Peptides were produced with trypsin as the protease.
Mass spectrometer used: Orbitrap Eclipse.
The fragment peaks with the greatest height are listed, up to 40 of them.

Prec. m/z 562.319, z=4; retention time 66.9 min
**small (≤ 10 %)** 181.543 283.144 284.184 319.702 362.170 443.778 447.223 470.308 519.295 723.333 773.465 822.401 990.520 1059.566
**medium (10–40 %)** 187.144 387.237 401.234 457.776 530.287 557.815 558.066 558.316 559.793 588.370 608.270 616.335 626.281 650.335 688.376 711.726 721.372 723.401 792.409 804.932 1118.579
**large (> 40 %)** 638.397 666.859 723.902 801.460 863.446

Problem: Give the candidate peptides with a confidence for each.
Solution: ISRLPAYLTIQMVRFFYK
Confidence: 0.99
Close rivals: nothing close

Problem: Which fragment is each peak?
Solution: y10(2+) (666.859); b7 (801.460); b6 (638.397); y11(2+) iso1 (723.902); y11(2+) (723.401); y9(2+) (616.335); y17(3+) (711.726); precursor-17(4+) (558.066); y8(2+) (559.793); b7(2+) (401.234); y12(2+) (804.932); y8 (1118.579); precursor-17(4+) iso1 (558.316); b8(2+) (457.776); precursor-18(4+) (557.815); y7 (990.520); b5(2+) (284.184); b4 (470.308); b6(2+) (319.702); a7 (773.465)

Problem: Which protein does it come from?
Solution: Ubiquitin carboxyl-terminal hydrolase 14 (USP14, P54578), residues 317 to 334.